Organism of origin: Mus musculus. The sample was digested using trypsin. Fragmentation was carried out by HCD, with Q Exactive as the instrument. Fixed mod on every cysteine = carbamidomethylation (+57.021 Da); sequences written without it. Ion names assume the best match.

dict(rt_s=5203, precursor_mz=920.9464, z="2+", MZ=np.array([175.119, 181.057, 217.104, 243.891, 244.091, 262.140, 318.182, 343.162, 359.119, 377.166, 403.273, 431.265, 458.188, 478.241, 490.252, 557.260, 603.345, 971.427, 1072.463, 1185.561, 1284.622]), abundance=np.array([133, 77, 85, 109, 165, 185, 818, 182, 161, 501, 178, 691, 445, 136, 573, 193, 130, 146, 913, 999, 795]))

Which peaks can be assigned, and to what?
ion	m/z
y1 +R	175.119
y4 +TAM	478.241
y8	971.427
y9 +T	1072.463
y10 +I	1185.561
y11 +V	1284.622
b3 +VDQ	343.162
b4 +D	458.188
b5 +V	557.260
DQ internal	244.091
DQD internal	359.119

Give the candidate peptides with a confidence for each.
VDQDVVITNSYETAMR
Match confidence: almost certain, 99%

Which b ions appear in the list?
b3, b4 and b5.

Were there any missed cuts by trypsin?
Zero.

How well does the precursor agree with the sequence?
The mass error is +6.0 ppm, as the calculated m/z is 920.9409.

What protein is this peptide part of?
Nipped-B-like protein (Nipbl, Q6KCD5), residues 1515 to 1530.